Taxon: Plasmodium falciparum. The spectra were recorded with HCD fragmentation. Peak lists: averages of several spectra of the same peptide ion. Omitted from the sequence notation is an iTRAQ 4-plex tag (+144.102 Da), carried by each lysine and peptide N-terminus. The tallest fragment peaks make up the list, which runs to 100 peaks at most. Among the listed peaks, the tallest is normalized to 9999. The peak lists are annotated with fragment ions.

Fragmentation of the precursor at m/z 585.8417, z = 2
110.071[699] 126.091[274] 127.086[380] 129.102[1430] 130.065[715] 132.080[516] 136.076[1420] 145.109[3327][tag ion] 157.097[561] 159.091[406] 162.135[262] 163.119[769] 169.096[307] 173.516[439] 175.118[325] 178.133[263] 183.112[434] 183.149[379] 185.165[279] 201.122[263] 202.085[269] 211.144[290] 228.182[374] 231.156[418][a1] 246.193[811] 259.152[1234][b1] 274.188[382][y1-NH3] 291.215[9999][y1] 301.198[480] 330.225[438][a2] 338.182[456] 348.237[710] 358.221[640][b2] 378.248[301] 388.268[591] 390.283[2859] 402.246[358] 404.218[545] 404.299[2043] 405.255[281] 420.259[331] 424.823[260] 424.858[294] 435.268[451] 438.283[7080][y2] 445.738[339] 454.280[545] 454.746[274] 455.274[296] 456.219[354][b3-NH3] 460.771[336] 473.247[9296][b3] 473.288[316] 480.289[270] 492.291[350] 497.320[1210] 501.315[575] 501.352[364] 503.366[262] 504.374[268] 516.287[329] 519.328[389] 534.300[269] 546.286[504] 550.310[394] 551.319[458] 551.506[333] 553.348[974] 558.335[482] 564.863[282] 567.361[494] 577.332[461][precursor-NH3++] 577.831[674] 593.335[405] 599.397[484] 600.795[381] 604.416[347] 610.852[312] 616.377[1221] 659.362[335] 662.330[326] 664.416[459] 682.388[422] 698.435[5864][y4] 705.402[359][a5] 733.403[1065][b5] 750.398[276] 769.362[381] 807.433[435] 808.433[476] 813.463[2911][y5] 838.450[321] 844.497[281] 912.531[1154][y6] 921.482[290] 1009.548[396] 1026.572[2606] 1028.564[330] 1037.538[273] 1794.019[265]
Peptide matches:
1) NVDLFFK, 0.98
Molecular formula: C51[13C]6H87N11[15N]2O13; Monoisotopic mass: 1169.6688 Da; Bonds covered: 5 of 6